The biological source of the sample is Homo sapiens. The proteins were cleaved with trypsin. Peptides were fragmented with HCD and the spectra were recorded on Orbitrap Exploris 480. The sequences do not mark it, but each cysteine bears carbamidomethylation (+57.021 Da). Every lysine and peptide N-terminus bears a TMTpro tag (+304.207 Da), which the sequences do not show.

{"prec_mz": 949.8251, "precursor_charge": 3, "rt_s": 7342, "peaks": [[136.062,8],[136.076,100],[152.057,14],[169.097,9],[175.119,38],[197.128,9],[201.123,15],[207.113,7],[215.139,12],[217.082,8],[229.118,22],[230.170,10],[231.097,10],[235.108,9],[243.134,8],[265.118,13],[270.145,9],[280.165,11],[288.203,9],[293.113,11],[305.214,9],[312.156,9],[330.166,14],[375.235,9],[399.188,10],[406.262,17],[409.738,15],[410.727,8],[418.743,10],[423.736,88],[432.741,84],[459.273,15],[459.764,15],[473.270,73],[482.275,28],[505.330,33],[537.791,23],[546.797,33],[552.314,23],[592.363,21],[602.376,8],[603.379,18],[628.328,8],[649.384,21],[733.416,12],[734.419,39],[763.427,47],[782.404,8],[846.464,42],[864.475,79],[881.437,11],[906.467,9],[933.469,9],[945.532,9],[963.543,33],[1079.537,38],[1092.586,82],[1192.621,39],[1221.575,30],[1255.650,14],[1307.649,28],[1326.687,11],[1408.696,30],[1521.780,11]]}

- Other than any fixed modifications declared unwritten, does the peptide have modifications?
  Modifications to report: none.

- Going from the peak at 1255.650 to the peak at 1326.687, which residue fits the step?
  For a gap of 71.037, the match is alanine (A), with residue mass 71.037.

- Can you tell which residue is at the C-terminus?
  Residue: arginine (R).

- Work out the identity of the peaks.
  175.119  y1
288.203  y2
552.314  y4
782.404  y6
1079.537  y9
1192.621  y10
1307.649  y11
1408.696  y12
1521.780  y13
406.262  b1
505.330  b2
592.363  b3
649.384  b4
763.427  b5
864.475  b6
963.543  b7
1092.586  b8
1255.650  b9
1326.687  b10
933.469  y8-NH3
846.464  b6-H2O
945.532  b7-H2O
169.097  int(PA)
197.128  int(LT-H2O)
201.123  int(TV)
207.113  int(YA-CO)
215.139  int(LT)
217.082  int(TD)
229.118  int(VE)
231.097  int(TE)
235.108  int(YA)
243.134  int(LE)
265.118  int(YT)
270.145  int(PAT)
293.113  int(EY)
312.156  int(TVE-H2O)
330.166  int(TVE)
399.188  int(EPAT)
136.076  Y immonium
305.214  cleaved tag

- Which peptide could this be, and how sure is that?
  TVSGNTVEYALTDLEPATEYTLR
Reliability: 99%

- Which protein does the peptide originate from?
  Tenascin (TNC, P24821), residues 1844 to 1866.

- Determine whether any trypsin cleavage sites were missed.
  None present.

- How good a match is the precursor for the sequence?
  The calculated m/z comes out at 949.8243, for an error of +0.9 ppm.